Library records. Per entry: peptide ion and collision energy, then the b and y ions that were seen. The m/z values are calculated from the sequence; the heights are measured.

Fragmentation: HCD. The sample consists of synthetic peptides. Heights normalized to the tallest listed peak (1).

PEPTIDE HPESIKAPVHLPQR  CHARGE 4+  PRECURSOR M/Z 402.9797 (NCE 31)
[175.119]=0.233 = y1;[200.619]=0.107 = y3^2+;[235.119]=0.161 = b2;[257.161]=0.042 = y4^2+;[303.178]=0.056 = y2;
[325.690]=0.143 = y5^2+;[366.201]=0.087 = b10^3+;[375.224]=0.015 = y6^2+;[382.208]=0.063 = b7^2+;[400.230]=1.000 = y3;
[423.751]=0.146 = y7^2+;[430.735]=0.047 = b8^2+;[451.194]=0.073 = b4;[459.269]=0.122 = y8^2+;[480.269]=0.395 = b9^2+;
[491.284]=0.098 = y13^3+;[513.314]=0.267 = y4;[523.317]=0.051 = y9^2+;[548.799]=0.135 = b10^2+;[564.278]=0.063 = b5;
[623.375]=0.019 = y11^2+;[650.373]=0.161 = y5;[687.896]=0.033 = y12^2+;[692.373]=0.036 = b6;[749.442]=0.036 = y6;
[763.410]=0.029 = b7;[846.494]=0.103 = y7;[917.532]=0.039 = y8;[959.531]=0.043 = b9

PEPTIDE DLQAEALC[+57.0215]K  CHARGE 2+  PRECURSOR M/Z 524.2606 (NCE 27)
[147.113]=0.078 = y1;[229.118]=0.404 = b2;[307.143]=0.277 = y2;[310.657]=0.010 = y5^2+;[346.176]=0.003 = y6^2+;
[357.177]=0.227 = b3;[410.205]=0.208 = y7^2+;[420.228]=0.158 = y3;[428.214]=0.083 = b4;[466.747]=0.029 = y8^2+;
[491.265]=0.274 = y4;[557.257]=0.024 = b5;[620.307]=0.329 = y5;[628.294]=0.030 = b6;[691.344]=1.000 = y6;
[741.378]=0.015 = b7;[819.403]=0.482 = y7;[901.408]=0.006 = b8

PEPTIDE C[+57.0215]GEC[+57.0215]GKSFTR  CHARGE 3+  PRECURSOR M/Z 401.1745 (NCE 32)
[175.119]=1.000 = y1;[218.059]=0.130 = b2;[276.167]=0.292 = y2;[319.685]=0.049 = y5^2+;[347.102]=0.128 = b3;
[348.195]=0.109 = y6^2+;[423.235]=0.304 = y3;[428.211]=0.540 = y7^2+;[492.732]=0.078 = y8^2+;[510.267]=0.966 = y4;
[521.243]=0.354 = y9^2+;[638.362]=0.199 = y5;[695.383]=0.325 = y6;[855.414]=0.165 = y7

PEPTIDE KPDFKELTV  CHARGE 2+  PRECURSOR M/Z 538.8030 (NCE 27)
[118.086]=0.079 = y1;[219.134]=0.659 = y2;[226.155]=0.330 = b2;[332.218]=0.042 = y3;[341.182]=0.174 = b3;
[373.198]=0.027 = b6^2+;[429.740]=0.152 = b7^2+;[461.261]=0.018 = y4;[474.755]=0.467 = y8^2+;[480.263]=0.877 = b8^2+;
[488.250]=0.190 = b4;[589.356]=0.071 = y5;[616.345]=0.111 = b5;[736.424]=0.210 = y6;[745.388]=0.135 = b6;
[851.451]=0.330 = y7;[858.472]=0.551 = b7;[948.504]=1.000 = y8;[959.520]=0.069 = b8

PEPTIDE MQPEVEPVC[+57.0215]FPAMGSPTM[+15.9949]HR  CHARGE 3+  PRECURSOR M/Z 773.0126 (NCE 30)
[175.119]=0.213 = y1;[260.106]=0.754 = b2;[312.178]=0.050 = y2;[329.160]=0.058 = y5^2+;[357.159]=0.380 = b3;
[466.707]=0.060 = y8^2+;[550.752]=0.424 = y10^2+;[624.287]=0.126 = y11^2+;[657.314]=0.398 = y5;[704.302]=0.058 = y12^2+;
[714.313]=0.162 = b6;[744.346]=0.129 = y6;[801.367]=0.616 = y7;[802.363]=0.715 = y14^2+;[811.365]=0.261 = b7;
[866.884]=0.069 = y15^2+;[910.434]=0.046 = b8;[916.418]=0.064 = y16^2+;[932.408]=0.245 = y8;[1003.445]=0.210 = y9;
[1029.466]=0.522 = y18^2+;[1100.498]=1.000 = y10;[1247.566]=0.188 = y11;[1407.597]=0.105 = y12;[1603.718]=0.146 = y14

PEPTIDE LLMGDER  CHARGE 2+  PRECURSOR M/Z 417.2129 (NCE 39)
[175.119]=0.340 = y1;[227.175]=0.072 = b2;[304.162]=1.000 = y2;[419.188]=0.011 = y3;[476.210]=0.117 = y4;
[607.250]=0.374 = y5;[720.334]=0.098 = y6

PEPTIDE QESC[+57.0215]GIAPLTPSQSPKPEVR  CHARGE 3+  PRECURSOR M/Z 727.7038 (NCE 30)
[175.119]=0.068 = y1;[258.108]=0.198 = b2;[274.187]=0.197 = y2;[345.140]=0.110 = b3;[363.219]=0.024 = y6^2+;
[406.735]=0.017 = y7^2+;[470.764]=0.018 = y8^2+;[500.283]=0.123 = y4;[505.171]=0.015 = b4;[514.280]=0.040 = y9^2+;
[562.193]=0.032 = b5;[562.807]=0.613 = y10^2+;[613.330]=0.323 = y11^2+;[669.872]=0.052 = y12^2+;[675.277]=0.034 = b6;
[718.399]=1.000 = y13^2+;[725.430]=0.174 = y6;[746.314]=0.046 = b7;[753.917]=0.790 = y14^2+;[810.459]=0.030 = y15^2+;
[812.462]=0.106 = y7;[838.970]=0.125 = y16^2+;[918.985]=0.048 = y17^2+;[940.521]=0.033 = y8;[962.501]=0.108 = y18^2+;
[1027.553]=0.061 = y9;[1124.606]=0.444 = y10;[1225.654]=0.082 = y11;[1338.738]=0.029 = y12;[1435.790]=0.098 = y13;
[1506.828]=0.030 = y14

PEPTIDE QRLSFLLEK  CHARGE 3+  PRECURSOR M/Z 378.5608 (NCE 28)
[143.087]=0.018 = b2^2+;[147.113]=0.676 = y1;[195.123]=0.041 = y3^2+;[199.629]=0.010 = b3^2+;[251.665]=0.061 = y4^2+;
[276.155]=0.523 = y2;[285.167]=0.183 = b2;[316.679]=0.012 = b5^2+;[325.200]=0.016 = y5^2+;[373.221]=0.028 = b6^2+;
[389.239]=1.000 = y3;[398.251]=0.142 = b3;[485.283]=0.666 = b4;[502.324]=0.597 = y4;[632.352]=0.843 = b5;
[649.392]=0.136 = y5;[736.424]=0.053 = y6;[745.436]=0.097 = b6;[849.508]=0.017 = y7;[858.520]=0.017 = b7

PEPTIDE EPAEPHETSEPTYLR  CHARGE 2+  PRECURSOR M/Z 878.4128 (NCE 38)
[175.119]=0.323 = y1;[227.103]=0.120 = b2;[288.203]=0.076 = y2;[298.140]=0.179 = b3;[427.182]=0.052 = b4;
[451.266]=0.069 = y3;[552.314]=0.017 = y4;[616.799]=0.382 = y10^2+;[649.367]=0.994 = y5;[653.283]=0.036 = b12^2+;
[661.294]=0.044 = b6;[665.325]=0.228 = y11^2+;[778.409]=0.104 = y6;[790.337]=0.012 = b7;[813.892]=0.034 = y14^2+;
[865.441]=0.339 = y7;[966.489]=1.000 = y8;[978.416]=0.010 = b9;[1095.532]=0.967 = y9;[1232.591]=0.252 = y10;
[1329.643]=0.750 = y11;[1458.686]=0.017 = y12;[1529.723]=0.036 = y13

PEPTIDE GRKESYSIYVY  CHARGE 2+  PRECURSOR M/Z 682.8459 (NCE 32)
[182.081]=0.354 = y1;[214.130]=0.050 = b2;[281.150]=0.378 = y2;[342.225]=0.034 = b3;[361.185]=0.076 = b6^2+;
[404.701]=0.133 = b7^2+;[444.213]=0.023 = y3;[461.243]=0.237 = b8^2+;[471.267]=0.099 = b4;[542.775]=0.234 = b9^2+;
[558.299]=0.096 = b5;[592.309]=0.070 = b10^2+;[721.363]=0.241 = b6;[808.395]=0.479 = b7;[921.479]=0.865 = b8;
[1084.542]=1.000 = b9;[1183.611]=0.119 = b10